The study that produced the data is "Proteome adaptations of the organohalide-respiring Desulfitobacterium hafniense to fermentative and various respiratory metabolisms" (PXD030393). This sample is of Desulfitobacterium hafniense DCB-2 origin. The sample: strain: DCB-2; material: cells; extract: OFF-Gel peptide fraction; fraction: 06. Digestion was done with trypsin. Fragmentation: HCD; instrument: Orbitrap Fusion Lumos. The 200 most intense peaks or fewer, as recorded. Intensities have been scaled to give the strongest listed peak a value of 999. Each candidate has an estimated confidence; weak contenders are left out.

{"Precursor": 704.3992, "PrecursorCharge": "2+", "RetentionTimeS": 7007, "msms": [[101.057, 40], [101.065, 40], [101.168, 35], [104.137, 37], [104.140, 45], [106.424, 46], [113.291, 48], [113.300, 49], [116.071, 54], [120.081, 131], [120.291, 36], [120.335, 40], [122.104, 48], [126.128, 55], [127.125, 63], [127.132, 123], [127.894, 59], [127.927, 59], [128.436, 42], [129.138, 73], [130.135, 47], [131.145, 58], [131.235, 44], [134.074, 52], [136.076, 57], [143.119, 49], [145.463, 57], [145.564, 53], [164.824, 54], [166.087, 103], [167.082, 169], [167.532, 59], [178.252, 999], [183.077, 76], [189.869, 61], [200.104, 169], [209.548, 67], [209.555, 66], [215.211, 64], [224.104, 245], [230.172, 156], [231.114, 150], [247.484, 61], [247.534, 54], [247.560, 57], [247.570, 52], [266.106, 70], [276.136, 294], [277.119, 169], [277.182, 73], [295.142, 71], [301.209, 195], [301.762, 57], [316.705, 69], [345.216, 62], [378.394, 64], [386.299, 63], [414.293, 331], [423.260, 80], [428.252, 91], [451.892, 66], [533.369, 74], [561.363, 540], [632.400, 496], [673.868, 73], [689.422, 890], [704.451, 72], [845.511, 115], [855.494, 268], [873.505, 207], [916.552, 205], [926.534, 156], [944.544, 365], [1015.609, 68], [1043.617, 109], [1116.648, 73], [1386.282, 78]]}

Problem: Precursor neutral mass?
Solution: The value is 1406.784 Da, the product of (m/z − 1.00728) and 2.

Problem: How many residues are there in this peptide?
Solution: Number of residues: 12.

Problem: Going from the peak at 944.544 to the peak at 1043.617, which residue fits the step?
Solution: Subtraction gives 99.073, which matches the residue mass of valine (V) (99.068).

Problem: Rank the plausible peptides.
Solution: {"[TMT6plex]-ALFAGPSAVAQF": "99%"}

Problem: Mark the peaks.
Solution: 689.422 b5, 561.363 b3, 632.400 b4, 944.544 b8, 414.293 b2, 276.136 y2-H2O, 855.494 b7-H2O, 873.505 b7, 916.552 a8, 301.209 b1, 200.104 internal AQ, 277.119 y2-NH3, 230.172 whole tag, 926.534 b8-H2O, 120.081 Imm-F, 127.132 reporter ion, 845.511 a7, 1043.617 b9, 166.087 y1, 533.369 a3, 129.138 reporter ion, 386.299 a2, 127.125 reporter ion, 131.145 reporter ion, 126.128 reporter ion, 130.135 reporter ion

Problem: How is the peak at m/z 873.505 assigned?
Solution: The peak at m/z 873.505 is b7: the first 7 residues (ALFAGPS), charge 1+.

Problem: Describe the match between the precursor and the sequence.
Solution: The calculated m/z is 704.3953, so the error is +5.5 ppm.

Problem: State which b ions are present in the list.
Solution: b1, b2, b3, b4, b5, b7, b8 and b9.